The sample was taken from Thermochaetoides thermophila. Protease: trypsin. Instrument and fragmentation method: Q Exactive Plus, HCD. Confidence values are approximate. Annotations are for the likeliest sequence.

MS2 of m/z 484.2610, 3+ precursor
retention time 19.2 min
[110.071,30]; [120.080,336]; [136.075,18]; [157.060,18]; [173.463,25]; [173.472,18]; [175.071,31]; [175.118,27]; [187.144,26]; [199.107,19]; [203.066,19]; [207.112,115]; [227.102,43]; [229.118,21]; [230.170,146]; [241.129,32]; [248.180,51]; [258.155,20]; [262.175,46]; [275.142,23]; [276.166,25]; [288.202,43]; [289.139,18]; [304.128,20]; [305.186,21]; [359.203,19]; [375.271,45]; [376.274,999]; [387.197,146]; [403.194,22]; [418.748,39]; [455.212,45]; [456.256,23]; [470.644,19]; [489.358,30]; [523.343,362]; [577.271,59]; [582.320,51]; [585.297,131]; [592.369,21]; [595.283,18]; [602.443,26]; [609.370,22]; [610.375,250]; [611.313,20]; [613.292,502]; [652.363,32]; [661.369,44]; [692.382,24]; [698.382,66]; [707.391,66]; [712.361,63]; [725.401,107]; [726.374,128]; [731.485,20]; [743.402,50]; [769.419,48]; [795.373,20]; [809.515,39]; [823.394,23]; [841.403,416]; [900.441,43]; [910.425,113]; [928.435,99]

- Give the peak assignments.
  120.08: imm. F | 175.07: internal DS-28 | 199.11: internal PE-28 | 203.07: internal DS | 227.10: internal PE | 229.12: internal LD | 230.17: cleaved tag | 258.16: internal TR | 262.18: y_2(2+) | 359.20: a_3 | 376.27: y_1 | 387.20: b_3 | 455.21: internal PELD | 523.34: y_2 | 585.30: a_5 | 592.37: y_3-18 | 595.28: b_5-18 | 610.38: y_3 | 613.29: b_5 | 652.36: y_9-18(2+) | 661.37: y_9(2+) | 698.38: a_6 | 707.39: y_4-18 | 725.40: y_4 | 726.37: b_6 | 823.39: b_7-18 | 841.40: b_7 | 900.44: a_8 | 910.43: b_8-18 | 928.44: b_8

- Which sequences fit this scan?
  (ac)-STRPELDSFK(tmt)
Match confidence: secure, 99%
Alternative assignments: none found